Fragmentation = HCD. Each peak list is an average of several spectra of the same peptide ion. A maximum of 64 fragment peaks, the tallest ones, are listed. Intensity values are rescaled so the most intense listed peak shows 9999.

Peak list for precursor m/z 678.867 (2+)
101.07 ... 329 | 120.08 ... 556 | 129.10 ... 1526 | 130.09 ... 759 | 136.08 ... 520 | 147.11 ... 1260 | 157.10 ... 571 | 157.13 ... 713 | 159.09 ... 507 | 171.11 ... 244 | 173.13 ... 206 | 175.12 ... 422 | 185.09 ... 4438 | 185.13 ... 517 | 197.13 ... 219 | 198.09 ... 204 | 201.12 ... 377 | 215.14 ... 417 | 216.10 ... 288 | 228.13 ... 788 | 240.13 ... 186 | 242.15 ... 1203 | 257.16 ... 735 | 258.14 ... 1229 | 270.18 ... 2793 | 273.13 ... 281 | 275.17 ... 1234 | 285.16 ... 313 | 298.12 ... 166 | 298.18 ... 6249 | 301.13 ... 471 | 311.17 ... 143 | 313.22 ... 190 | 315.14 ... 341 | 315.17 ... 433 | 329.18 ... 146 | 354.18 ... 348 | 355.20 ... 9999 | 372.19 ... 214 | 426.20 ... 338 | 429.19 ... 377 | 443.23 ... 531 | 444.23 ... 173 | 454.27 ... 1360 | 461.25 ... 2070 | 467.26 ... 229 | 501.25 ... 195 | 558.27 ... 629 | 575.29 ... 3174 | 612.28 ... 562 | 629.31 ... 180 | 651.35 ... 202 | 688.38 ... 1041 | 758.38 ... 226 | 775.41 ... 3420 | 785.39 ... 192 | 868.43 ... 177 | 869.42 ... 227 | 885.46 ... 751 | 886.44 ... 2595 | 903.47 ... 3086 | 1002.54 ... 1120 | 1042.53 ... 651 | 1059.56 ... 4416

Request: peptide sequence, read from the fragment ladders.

At charge 2+, a precursor m/z of 678.867 gives a neutral mass of 1355.719 Da.

y ions: C-terminus first, starting mass water plus a proton (19.018):
y1 147.11: +128.09 = K
y2 275.17: +128.06 = Q
y3 461.25: +186.08 = W
y4 575.29: +114.04 = N
y5 688.38: +113.09 = L/I
y6 775.41: +87.03 = S
y7 903.47: +128.06 = Q
y8 1002.54: +99.07 = V
y9 1059.56: +57.02 = G
MH+ - last y ion: 297.17 = an unassigned stretch

The b-ion series, read from the N-terminus, with a start of 1.007 (one proton):
b2 185.09: +184.08 = a gap consistent with P + S
b3 298.18: +113.09 = L/I
b4 355.20: +57.02 = G
b5 454.27: +99.07 = V

Sequence with mass gaps: <184.08>LGVQSLNWQK. L = Leu or Ile.

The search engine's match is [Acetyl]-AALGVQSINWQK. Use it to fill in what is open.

184.08: [Acetyl]-AA, 184.085 by calculation
The peptide's calculated mass is 1355.720 Da.

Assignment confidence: high
What each peak is: 101.07 imm. Q; 129.10 y1-18; 130.09 y1-17; 147.11 y1; 157.10 a2; 157.13 int(AL-28); 159.09 imm. W; 171.11 int(LG); 173.13 int(SI-28); 185.09 b2; 185.13 int(AL); 198.09 int(QS-18); 201.12 int(SI); 216.10 int(QS); 228.13 int(VQ); 242.15 int(ALG); 257.16 y2-18; 258.14 y2-17; 270.18 a3; 273.13 int(NW-28); 275.17 y2; 285.16 int(GVQ); 298.18 b3; 301.13 int(NW); 311.17 int(QSI-18); 315.14 int(WQ); 315.17 int(VQS); 329.18 int(QSI); 355.20 b4; 372.19 int(GVQS); 429.19 int(NWQ); 443.23 y7-18^2+; 444.23 y3-17; 454.27 b5; 461.25 y3; 501.25 int(SINW); 558.27 y4-17; 575.29 y4; 651.35 b7-18; 688.38 y5; 758.38 y6-17; 775.41 y6; 885.46 y7-18; 886.44 y7-17; 903.47 y7; 1002.54 y8; 1042.53 y9-17; 1059.56 y9